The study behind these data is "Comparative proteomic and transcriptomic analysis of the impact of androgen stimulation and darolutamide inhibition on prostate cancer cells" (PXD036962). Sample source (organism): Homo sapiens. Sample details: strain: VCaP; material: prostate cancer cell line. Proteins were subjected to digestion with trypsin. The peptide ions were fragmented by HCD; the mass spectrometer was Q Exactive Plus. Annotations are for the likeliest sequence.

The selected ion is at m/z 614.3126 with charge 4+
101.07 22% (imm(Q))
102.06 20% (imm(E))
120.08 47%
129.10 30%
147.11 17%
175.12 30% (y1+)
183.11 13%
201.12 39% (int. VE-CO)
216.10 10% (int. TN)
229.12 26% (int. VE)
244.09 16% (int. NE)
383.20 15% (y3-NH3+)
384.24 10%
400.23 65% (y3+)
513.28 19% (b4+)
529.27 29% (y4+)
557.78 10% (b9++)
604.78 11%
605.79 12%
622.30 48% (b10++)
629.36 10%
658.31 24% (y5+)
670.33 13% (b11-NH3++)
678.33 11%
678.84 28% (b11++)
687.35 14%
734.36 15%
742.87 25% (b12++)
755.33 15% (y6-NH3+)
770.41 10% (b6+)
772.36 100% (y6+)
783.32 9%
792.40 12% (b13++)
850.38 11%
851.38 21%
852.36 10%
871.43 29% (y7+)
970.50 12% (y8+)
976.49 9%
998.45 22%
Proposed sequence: RQVEKEETNEIQVVNEEPQR
Estimated confidence: high, 99%
Other contenders: none
Chemical formula: C101H168N32O39 | Monoisotopic mass: 2453.2146 Da | Precursor mass error: +2.7 ppm | Explained intensity: 69% | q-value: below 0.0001 | Protein match: Golgi membrane protein 1 (GOLM1, Q8NBJ4)